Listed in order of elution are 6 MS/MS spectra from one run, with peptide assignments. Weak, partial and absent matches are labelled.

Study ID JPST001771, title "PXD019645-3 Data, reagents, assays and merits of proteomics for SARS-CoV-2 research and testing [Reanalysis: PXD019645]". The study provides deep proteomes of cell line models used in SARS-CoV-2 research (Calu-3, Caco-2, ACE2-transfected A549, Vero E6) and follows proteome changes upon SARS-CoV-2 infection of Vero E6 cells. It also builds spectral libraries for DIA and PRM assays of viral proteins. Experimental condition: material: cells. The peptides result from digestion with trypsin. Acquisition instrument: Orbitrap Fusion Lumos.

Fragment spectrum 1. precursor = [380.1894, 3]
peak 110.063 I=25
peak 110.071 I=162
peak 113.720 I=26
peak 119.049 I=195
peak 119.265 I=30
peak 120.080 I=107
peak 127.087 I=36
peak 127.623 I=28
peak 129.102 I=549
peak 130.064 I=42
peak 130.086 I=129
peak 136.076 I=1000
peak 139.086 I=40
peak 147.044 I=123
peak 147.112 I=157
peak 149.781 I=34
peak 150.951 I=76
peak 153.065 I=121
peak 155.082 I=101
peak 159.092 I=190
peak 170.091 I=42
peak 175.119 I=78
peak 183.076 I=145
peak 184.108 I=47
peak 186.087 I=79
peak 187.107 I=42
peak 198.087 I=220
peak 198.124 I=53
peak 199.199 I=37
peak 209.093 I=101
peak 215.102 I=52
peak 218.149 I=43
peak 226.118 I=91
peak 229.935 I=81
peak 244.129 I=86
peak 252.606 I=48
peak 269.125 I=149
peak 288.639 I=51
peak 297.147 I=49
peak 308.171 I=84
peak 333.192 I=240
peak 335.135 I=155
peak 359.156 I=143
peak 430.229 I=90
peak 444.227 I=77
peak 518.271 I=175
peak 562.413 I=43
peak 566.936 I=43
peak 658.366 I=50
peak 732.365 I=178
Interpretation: unidentified

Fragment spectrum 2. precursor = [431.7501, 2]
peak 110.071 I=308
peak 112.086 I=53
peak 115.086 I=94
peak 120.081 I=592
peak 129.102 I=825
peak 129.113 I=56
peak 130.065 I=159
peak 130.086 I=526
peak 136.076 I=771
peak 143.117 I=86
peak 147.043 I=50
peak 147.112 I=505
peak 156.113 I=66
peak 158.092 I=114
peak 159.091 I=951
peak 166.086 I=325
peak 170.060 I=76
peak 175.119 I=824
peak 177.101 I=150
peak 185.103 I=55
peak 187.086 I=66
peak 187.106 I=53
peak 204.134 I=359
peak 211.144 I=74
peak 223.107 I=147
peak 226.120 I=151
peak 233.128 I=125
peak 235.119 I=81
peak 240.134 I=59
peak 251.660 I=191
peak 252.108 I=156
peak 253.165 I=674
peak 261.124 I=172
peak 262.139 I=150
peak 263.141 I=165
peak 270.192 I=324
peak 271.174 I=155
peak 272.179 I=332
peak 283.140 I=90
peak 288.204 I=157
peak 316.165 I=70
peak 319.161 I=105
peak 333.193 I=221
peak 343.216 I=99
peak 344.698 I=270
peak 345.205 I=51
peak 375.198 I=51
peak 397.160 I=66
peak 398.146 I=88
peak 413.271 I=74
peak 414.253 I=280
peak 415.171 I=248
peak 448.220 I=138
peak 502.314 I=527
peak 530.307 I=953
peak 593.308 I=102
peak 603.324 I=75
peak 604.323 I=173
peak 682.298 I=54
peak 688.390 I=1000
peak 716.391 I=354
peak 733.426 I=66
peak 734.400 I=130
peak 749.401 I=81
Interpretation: unidentified

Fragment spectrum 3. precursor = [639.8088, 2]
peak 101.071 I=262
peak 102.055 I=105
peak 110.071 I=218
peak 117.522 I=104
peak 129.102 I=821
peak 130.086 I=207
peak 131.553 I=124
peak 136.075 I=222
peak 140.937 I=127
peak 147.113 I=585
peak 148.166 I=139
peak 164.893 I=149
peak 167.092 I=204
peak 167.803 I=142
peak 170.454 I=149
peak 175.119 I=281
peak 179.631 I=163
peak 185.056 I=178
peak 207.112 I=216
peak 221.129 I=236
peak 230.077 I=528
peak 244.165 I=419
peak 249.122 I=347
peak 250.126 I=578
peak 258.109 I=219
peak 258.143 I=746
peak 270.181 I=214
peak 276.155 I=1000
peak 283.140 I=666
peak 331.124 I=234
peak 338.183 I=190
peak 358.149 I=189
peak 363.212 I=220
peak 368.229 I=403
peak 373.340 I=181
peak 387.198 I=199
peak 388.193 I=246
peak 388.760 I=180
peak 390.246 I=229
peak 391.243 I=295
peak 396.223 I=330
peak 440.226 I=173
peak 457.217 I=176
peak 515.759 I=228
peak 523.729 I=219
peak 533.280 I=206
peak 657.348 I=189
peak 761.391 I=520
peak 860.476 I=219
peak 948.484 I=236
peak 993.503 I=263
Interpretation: no peptide assigned

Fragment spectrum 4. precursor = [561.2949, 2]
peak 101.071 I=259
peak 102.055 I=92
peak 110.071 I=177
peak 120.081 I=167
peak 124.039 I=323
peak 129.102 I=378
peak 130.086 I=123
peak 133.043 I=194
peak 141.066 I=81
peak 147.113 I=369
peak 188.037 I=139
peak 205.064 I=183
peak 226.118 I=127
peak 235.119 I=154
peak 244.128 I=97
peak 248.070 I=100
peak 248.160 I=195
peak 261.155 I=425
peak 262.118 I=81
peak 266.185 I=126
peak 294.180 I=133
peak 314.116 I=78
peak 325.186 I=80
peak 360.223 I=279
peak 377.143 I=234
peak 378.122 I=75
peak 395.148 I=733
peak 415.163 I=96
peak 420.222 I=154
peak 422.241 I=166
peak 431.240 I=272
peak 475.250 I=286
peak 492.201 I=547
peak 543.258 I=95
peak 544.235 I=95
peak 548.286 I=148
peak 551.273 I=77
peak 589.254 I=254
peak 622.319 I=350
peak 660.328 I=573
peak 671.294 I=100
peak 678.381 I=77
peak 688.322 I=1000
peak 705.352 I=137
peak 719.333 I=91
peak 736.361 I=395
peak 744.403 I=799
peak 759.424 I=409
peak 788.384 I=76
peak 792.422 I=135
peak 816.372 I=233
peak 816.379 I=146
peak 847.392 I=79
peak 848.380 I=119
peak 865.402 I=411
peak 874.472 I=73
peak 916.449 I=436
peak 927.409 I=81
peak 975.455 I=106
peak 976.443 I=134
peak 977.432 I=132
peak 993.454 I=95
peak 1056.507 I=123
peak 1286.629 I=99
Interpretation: none found

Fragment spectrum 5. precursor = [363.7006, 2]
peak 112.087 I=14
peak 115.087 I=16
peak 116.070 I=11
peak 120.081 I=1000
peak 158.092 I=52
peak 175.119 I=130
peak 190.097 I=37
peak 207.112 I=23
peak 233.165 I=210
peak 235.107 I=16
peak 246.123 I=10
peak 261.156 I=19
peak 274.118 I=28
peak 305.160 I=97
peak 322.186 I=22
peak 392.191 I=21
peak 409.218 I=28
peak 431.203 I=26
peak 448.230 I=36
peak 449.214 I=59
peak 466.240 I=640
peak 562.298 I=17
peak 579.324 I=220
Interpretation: unknown

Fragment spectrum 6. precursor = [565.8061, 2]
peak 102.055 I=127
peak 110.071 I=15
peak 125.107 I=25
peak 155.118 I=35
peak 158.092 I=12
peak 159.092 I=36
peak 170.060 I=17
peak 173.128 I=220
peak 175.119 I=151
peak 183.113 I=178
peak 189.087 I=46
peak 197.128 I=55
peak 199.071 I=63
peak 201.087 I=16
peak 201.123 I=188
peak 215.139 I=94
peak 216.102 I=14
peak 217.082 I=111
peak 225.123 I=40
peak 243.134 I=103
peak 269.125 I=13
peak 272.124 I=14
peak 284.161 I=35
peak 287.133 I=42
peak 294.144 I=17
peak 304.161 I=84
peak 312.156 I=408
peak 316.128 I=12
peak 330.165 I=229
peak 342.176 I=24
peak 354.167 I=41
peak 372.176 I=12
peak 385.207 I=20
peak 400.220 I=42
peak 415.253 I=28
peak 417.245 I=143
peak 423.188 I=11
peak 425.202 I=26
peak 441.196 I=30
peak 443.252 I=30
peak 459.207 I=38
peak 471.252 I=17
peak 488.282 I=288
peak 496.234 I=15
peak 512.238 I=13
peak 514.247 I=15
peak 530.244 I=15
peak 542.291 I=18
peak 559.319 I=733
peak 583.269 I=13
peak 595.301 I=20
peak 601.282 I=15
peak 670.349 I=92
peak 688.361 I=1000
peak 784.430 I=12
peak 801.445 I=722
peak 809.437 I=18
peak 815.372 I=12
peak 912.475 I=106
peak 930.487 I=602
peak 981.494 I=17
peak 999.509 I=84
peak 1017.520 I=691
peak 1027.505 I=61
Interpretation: SLEAEIAELR
Assignment confidence: weak, 60%
Close rivals: LSEAEIAELR - very weak, 20%; SLEAEIALER - very weak, 10%
Fragment ions (top candidate): 801.45 = y7, 930.49 = y8, 312.16 = b3-H2O, 488.28 = y4, 330.17 = b3, 173.13 = a2, 201.12 = b2, 183.11 = b2-H2O, 175.12 = y1, 417.25 = y3, 102.06 = E immonium, 912.48 = y8-H2O, 243.13 = int. LE, 215.14 = int. LE-CO, 400.22 = y3-NH3, 225.12 = int. LE-H2O, 385.21 = int. AEIA, 471.25 = y4-NH3, 201.09 = int. EA, 530.24 = b5, 512.24 = b5-H2O, 158.09 = y1-NH3